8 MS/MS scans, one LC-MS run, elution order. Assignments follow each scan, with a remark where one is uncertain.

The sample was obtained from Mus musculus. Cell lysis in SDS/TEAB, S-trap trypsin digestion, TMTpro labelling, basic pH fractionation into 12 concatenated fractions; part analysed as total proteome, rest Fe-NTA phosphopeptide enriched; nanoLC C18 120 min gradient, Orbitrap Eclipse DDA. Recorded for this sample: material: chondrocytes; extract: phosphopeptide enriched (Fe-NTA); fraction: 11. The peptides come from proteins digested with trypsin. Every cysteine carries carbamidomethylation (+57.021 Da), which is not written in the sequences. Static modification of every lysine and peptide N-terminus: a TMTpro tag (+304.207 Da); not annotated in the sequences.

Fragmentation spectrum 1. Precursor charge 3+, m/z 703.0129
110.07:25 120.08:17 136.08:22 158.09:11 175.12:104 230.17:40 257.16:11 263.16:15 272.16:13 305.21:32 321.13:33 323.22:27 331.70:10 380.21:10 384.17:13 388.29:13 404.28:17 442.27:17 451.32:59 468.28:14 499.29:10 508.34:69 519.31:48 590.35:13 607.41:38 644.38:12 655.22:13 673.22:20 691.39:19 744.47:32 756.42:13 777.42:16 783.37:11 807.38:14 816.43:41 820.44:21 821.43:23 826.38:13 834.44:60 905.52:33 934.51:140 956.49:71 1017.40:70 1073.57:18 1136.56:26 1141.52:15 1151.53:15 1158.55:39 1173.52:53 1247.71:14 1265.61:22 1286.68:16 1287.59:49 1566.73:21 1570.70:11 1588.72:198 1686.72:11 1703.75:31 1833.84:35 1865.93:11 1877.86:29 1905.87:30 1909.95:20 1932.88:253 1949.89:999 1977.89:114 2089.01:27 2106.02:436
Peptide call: VDATEESDLAQQYGVR + a sodium ion in place of a proton (+21.982 Da) (site open), 90%
Species: Mus musculus
Peaks accounted for:
136.08 → immonium Y
158.09 → y(1)-NH3
175.12 → y(1)
257.16 → y(2)-NH3
305.21 → intact tag
404.28 → b(1)
519.31 → b(2)
590.35 → b(3)
691.39 → b(4)
820.44 → b(5)
821.43 → y(7)
934.51 → y(8)
1141.52 → y(10)-NH3
1158.55 → y(10)
1173.52 → b(8)
1287.59 → y(11)
1570.70 → y(14)-H2O
1588.72 → y(14)
1686.72 → y(15)-NH3
1703.75 → y(15)
1833.84 → b(14)

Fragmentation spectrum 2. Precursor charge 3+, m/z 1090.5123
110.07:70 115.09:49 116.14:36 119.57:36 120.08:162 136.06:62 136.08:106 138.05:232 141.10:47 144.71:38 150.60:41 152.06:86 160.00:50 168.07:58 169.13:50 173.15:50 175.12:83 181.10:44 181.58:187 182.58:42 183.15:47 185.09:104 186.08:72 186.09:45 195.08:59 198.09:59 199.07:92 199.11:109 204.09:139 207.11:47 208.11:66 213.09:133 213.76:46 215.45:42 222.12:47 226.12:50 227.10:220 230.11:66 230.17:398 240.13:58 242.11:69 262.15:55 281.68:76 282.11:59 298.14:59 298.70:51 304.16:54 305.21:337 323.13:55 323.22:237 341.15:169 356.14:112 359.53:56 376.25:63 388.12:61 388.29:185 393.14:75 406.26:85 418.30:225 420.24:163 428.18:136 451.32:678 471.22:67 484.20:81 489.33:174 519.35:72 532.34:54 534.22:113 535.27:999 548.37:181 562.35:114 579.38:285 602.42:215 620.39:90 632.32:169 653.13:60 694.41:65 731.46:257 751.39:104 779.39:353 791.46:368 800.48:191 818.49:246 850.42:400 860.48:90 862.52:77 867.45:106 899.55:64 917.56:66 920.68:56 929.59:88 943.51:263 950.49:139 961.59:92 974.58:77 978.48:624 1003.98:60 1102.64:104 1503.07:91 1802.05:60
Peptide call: DDPFAQPDQSAPSSFDSLTS(+79.97)PDQK as its M+1 isotope, 75%
Peaks accounted for:
120.08 → immonium F
281.68 → y(2)-NH3^2+
305.21 → intact tag
341.15 → internal-QPD
420.24 → b(1)
428.18 → internal-PDQS
451.32 → y(1)
471.22 → y(5)-NH3^2+
534.22 → internal-PSSFD
535.27 → b(2)
562.35 → y(2)-NH3
579.38 → y(2)
632.32 → b(3)
694.41 → y(3)
751.39 → a(4)
779.39 → b(4)
791.46 → y(4)
850.42 → b(5)
860.48 → y(5)-H3PO4
950.49 → a(6)
978.48 → b(6)

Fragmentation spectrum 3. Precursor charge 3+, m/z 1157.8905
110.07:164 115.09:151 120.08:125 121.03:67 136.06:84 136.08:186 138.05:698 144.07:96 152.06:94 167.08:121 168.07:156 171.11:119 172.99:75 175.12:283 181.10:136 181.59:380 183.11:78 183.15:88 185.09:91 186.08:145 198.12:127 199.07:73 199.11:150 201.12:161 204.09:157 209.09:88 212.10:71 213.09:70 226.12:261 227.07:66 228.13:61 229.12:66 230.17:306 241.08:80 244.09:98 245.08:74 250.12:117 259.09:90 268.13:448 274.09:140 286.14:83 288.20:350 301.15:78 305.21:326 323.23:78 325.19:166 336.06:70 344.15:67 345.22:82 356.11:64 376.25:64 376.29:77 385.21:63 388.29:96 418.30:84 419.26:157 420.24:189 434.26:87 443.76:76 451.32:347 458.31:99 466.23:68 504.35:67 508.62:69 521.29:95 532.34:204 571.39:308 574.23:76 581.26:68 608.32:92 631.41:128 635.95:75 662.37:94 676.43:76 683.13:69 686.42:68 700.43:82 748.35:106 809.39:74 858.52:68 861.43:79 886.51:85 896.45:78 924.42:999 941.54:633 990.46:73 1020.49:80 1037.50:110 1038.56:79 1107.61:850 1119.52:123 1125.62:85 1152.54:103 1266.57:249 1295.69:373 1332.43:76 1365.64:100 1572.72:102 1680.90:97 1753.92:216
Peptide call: NLVS(+79.97)WESQTQPQVQVQDEEITEDDLR as its M+1 isotope, 80%
Peaks accounted for:
175.12 → y(1)
288.20 → y(2)
305.21 → intact tag
419.26 → b(1)
504.35 → a(2)
532.34 → b(2)
631.41 → b(3)
700.43 → b(4)-H3PO4
748.35 → y(6)
861.43 → y(7)
886.51 → b(5)-H3PO4
1119.52 → y(9)

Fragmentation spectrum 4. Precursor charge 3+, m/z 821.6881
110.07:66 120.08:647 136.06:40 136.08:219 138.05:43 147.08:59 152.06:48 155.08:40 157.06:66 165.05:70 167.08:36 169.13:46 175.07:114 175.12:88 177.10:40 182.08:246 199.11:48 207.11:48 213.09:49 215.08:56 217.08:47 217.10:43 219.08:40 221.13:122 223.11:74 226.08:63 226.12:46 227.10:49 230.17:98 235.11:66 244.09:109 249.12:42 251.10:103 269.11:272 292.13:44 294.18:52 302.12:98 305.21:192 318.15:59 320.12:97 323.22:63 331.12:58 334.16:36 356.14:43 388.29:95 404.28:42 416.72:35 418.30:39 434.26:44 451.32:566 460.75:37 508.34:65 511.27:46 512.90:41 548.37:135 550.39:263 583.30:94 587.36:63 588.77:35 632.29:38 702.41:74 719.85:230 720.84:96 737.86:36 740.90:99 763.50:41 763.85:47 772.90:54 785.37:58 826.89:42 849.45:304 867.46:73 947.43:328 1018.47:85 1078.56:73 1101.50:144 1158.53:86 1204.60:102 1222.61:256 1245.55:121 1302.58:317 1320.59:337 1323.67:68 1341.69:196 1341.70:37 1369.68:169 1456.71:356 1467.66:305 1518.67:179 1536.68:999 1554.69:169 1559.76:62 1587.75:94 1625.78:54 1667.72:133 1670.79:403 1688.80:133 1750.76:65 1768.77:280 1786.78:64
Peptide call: RGS(+79.97)FDATGSGFSMTFSSSSY, 99%
Species: Mus musculus
Peaks accounted for:
120.08 → immonium F
136.08 → immonium Y
147.08 → internal-SS-CO
157.06 → internal-SS-H2O
175.07 → internal-SS
182.08 → y(1)
207.11 → internal-FS-CO
217.10 → internal-FS-H2O
219.08 → internal-SM
221.13 → internal-TF-CO
235.11 → internal-FS
249.12 → internal-TF
251.10 → y(2)-H2O
269.11 → y(2)
292.13 → internal-SGF
294.18 → b(3)-H3PO4^2+
302.12 → internal-SMT-H2O
305.21 → intact tag
320.12 → internal-SMT
356.14 → y(3)
460.75 → b(6)-H3PO4^2+
511.27 → b(7)-H3PO4^2+
583.30 → b(9)-H3PO4^2+
587.36 → b(3)-H3PO4
588.77 → b(8)^2+
632.29 → b(9)^2+
849.45 → b(5)-H3PO4
947.43 → b(5)
1018.47 → b(6)
1078.56 → b(8)-H3PO4
1101.50 → b(7)-H2O
1158.53 → b(8)-H2O
1222.61 → b(10)-H3PO4
1245.55 → b(9)-H2O
1302.58 → b(10)-H2O
1320.59 → b(10)
1369.68 → b(11)-H3PO4
1456.71 → b(12)-H3PO4
1467.66 → b(11)
1536.68 → b(12)-H2O
1554.69 → b(12)
1587.75 → b(13)-H3PO4
1667.72 → b(13)-H2O
1688.80 → b(14)-H3PO4
1768.77 → b(14)-H2O
1786.78 → b(14)

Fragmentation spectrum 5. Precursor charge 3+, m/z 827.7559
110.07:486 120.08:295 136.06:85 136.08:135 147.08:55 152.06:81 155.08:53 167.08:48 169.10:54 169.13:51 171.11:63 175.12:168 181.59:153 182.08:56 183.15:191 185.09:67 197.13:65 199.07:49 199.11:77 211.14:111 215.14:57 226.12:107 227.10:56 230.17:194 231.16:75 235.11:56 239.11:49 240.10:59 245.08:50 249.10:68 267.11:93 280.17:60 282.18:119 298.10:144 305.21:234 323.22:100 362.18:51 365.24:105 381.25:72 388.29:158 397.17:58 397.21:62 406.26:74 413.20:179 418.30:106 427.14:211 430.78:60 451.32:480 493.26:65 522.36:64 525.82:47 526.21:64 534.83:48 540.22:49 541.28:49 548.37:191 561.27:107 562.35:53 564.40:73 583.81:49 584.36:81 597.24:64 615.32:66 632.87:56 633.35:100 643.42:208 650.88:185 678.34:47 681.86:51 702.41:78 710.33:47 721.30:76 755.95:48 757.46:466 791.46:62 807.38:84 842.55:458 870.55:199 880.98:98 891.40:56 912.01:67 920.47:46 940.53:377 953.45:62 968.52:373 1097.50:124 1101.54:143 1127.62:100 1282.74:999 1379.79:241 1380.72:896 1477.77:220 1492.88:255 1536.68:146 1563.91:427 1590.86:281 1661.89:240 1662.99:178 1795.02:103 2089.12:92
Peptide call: RLS(+79.97)NLPTVDPIAVCHELY, 99%
Species: Mus musculus
Peaks accounted for:
110.07 → immonium H
136.08 → immonium Y
171.11 → internal-AV
182.08 → y(1)
183.15 → internal-LP-CO
199.11 → internal-PT
211.14 → internal-LP
231.16 → b(1)^2+
239.11 → internal-HE-CO
249.10 → internal-HE-H2O
267.11 → internal-HE
282.18 → internal-PIA
298.10 → internal-CH
305.21 → intact tag
381.25 → internal-PIAV
397.17 → internal-VCH
397.21 → internal-DPIA
413.20 → internal-PTVD
427.14 → internal-CHE
526.21 → internal-VCHE
534.83 → b(7)-H3PO4^2+
540.22 → internal-CHEL
541.28 → internal-PIAVC
561.27 → y(4)
583.81 → b(7)^2+
584.36 → b(8)-H3PO4^2+
633.35 → b(8)^2+
643.42 → b(3)-H3PO4
678.34 → internal-PIAVCH
681.86 → b(9)-H2O^2+
721.30 → y(5)
757.46 → b(4)-H3PO4
870.55 → b(5)-H3PO4
880.98 → b(13)^2+
891.40 → y(7)
912.01 → b(14)-H3PO4^2+
940.53 → a(5)
968.52 → b(5)
1101.54 → y(9)
1282.74 → b(9)-H3PO4
1379.79 → b(10)-H3PO4
1380.72 → b(9)
1477.77 → b(10)
1492.88 → b(11)-H3PO4
1563.91 → b(12)-H3PO4
1590.86 → b(11)
1661.89 → b(12)
1662.99 → b(13)-H3PO4
2089.12 → b(16)-H3PO4

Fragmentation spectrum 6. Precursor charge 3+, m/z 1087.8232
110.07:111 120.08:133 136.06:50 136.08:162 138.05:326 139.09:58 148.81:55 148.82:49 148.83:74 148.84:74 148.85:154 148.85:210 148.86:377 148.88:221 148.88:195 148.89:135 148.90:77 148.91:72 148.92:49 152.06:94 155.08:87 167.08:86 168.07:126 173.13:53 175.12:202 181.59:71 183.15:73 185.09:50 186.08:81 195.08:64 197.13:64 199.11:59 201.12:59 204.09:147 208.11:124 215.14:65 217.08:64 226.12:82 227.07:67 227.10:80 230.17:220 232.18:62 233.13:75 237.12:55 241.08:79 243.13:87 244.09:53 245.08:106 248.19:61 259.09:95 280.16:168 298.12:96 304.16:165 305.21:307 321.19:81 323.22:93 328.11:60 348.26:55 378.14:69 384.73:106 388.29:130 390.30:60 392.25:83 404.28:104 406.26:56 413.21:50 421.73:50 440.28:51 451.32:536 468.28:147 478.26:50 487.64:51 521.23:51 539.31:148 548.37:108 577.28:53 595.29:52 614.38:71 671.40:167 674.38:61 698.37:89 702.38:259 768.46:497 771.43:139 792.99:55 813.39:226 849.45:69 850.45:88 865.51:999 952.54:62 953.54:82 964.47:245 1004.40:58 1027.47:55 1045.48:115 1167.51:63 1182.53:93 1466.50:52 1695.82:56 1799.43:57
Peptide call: YAYFN(+0.98)GCS(+79.97)S(+79.97)PTAPLSPMSPPGYK, 90%
Species: Mus musculus
Peaks accounted for:
120.08 → immonium F
136.08 → immonium Y
305.21 → intact tag
384.73 → y(4)^2+
440.28 → a(1)
451.32 → y(1)
468.28 → b(1)
539.31 → b(2)
614.38 → y(2)
671.40 → y(3)
674.38 → a(3)
702.38 → b(3)
768.46 → y(4)
849.45 → b(4)
865.51 → y(5)
952.54 → y(6)
964.47 → b(5)

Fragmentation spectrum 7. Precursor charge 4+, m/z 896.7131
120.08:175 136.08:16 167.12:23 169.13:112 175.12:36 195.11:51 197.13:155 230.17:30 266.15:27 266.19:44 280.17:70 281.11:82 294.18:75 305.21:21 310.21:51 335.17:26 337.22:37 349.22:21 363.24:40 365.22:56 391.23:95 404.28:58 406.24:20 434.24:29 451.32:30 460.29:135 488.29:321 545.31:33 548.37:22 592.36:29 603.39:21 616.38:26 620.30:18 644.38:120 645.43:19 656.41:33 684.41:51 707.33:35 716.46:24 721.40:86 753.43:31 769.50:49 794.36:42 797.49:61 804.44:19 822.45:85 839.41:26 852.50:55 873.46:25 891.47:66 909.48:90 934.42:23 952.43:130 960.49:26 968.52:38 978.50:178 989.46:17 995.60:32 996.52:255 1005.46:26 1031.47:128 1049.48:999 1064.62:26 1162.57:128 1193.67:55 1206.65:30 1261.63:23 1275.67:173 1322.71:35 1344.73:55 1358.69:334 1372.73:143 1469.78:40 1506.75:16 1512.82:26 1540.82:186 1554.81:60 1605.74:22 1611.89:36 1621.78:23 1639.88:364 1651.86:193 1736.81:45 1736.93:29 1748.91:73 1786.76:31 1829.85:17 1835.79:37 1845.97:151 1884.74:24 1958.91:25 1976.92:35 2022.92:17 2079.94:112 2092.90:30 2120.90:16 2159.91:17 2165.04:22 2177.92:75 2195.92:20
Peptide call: VSTETSSPLS(+79.97)PPAVPPPPVPVLPGTSSSQTER as its M+1 isotope, 99%
Species: Mus musculus
Peaks accounted for:
167.12 → internal-PP-CO
169.13 → internal-VP-CO
175.12 → y(1)
195.11 → internal-PP
197.13 → internal-VP
266.15 → internal-PPA
294.18 → internal-VPP
305.21 → intact tag
310.21 → internal-PVL
365.22 → internal-PPAV
391.23 → internal-VPPP
404.28 → b(1)
488.29 → internal-PPPPV
592.36 → b(3)
603.39 → internal-PPVPVL
620.30 → y(5)
707.33 → y(6)
721.40 → b(4)
794.36 → y(7)
804.44 → b(5)-H2O
822.45 → b(5)
891.47 → b(6)-H2O
909.48 → b(6)
934.42 → y(9)-H2O
952.43 → y(9)
968.52 → a(7)
978.50 → b(7)-H2O
996.52 → b(7)
1031.47 → y(10)-H2O
1049.48 → y(10)
1162.57 → y(11)
1206.65 → b(9)
1261.63 → y(12)
1275.67 → b(10)-H3PO4
1358.69 → y(13)
1372.73 → b(11)-H3PO4
1469.78 → b(12)-H3PO4
1540.82 → b(13)-H3PO4
1554.81 → y(15)
1639.88 → b(14)-H3PO4
1651.86 → y(16)
1736.93 → b(15)-H3PO4
1748.91 → y(17)
1845.97 → y(18)

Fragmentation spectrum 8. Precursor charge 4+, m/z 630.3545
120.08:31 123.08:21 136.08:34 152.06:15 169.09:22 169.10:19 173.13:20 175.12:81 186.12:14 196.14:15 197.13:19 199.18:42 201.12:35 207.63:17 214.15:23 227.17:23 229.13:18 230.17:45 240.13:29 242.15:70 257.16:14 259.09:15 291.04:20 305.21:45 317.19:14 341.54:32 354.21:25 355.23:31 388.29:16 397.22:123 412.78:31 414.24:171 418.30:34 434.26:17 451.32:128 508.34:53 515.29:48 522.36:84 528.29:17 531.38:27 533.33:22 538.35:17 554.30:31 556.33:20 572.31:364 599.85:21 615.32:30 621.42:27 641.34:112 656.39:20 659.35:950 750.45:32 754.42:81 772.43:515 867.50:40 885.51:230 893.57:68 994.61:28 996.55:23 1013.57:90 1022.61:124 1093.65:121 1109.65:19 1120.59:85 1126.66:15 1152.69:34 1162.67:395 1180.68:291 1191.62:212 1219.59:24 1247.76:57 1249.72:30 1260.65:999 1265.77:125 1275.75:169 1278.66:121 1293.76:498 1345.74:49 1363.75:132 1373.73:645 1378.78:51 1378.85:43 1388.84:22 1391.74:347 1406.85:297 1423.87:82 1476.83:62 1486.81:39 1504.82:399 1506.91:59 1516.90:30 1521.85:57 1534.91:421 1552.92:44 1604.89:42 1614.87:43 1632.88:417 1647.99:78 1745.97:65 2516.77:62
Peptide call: SKS(+79.97)EASLLQLLSGTPAAR as its M+1 isotope, 95%
Species: Mus musculus
Peaks accounted for:
169.10 → internal-PA
173.13 → internal-SL-CO
175.12 → y(1)
199.18 → internal-LL-CO
201.12 → internal-SL
207.63 → y(4)^2+
214.15 → internal-LQ-CO
227.17 → internal-LL
229.13 → y(2)-NH3
240.13 → internal-PAA
242.15 → internal-LQ
305.21 → intact tag
317.19 → y(3)
355.23 → internal-LLQ
397.22 → y(4)-NH3
412.78 → b(2)^2+
414.24 → y(4)
434.26 → y(9)-H2O^2+
515.29 → y(5)
554.30 → y(6)-H2O
572.31 → y(6)
641.34 → y(7)-H2O
659.35 → y(7)
754.42 → y(8)-H2O
772.43 → y(8)
867.50 → y(9)-H2O
885.51 → y(9)
893.57 → b(3)-H3PO4
996.55 → y(10)-NH3
1013.57 → y(10)
1022.61 → b(4)-H3PO4
1093.65 → b(5)-H3PO4
1120.59 → b(4)
1126.66 → y(11)
1180.68 → b(6)-H3PO4
1191.62 → b(5)
1260.65 → b(6)-H2O
1278.66 → b(6)
1293.76 → b(7)-H3PO4
1363.75 → a(7)
1373.73 → b(7)-H2O
1391.74 → b(7)
1406.85 → b(8)-H3PO4
1476.83 → a(8)
1486.81 → b(8)-H2O
1504.82 → b(8)
1534.91 → b(9)-H3PO4
1604.89 → a(9)
1614.87 → b(9)-H2O
1632.88 → b(9)
1647.99 → b(10)-H3PO4
1745.97 → b(10)